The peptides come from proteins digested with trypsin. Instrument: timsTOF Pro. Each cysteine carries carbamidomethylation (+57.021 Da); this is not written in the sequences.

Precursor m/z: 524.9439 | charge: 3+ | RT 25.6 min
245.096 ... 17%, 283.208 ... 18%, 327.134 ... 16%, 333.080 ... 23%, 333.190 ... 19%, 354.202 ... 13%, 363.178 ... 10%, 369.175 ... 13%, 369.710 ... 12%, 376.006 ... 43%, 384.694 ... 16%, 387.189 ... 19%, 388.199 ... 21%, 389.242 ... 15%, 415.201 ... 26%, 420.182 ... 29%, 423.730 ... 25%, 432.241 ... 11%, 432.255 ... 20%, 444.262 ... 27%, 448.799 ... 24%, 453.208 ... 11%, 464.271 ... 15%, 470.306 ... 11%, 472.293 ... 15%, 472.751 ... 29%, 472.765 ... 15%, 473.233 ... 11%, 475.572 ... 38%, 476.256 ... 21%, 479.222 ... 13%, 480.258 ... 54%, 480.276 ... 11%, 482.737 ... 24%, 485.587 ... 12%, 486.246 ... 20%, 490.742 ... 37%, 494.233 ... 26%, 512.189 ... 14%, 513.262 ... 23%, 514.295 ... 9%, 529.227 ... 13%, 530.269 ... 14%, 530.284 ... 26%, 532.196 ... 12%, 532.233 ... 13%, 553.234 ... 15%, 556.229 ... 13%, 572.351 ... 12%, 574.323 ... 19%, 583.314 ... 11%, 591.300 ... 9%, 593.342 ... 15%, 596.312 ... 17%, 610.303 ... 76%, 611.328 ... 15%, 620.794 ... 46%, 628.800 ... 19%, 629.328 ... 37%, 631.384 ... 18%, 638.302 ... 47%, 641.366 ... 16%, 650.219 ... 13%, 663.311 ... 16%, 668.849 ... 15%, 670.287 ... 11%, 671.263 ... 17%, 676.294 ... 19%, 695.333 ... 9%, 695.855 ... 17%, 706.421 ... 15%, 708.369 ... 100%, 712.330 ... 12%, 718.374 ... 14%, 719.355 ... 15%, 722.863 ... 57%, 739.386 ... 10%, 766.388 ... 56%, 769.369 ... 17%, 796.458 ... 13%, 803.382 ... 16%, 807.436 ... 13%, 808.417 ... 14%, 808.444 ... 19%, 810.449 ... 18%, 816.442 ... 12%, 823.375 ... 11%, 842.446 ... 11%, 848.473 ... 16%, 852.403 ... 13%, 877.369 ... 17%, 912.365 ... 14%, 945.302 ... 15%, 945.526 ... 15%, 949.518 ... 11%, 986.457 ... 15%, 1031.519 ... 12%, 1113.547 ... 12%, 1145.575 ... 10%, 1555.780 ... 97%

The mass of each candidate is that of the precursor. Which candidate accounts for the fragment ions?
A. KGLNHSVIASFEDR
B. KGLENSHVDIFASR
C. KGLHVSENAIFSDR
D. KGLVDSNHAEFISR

The peptide is KGLENSHVDIFASR (B). The counts of b and y ions that match are 1 for A, 12 for B, 2 for C and 1 for D.

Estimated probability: 99%
What each peak is: 708.37: y6, 722.86: y13++, 766.39: b7, 480.26: y4, 490.74: b9++, 629.33: b6, 472.75: y8++, 333.19: y3, 628.80: y11-H2O++, 593.34: y5, 807.44: y7, 1031.52: y9, 1145.58: y10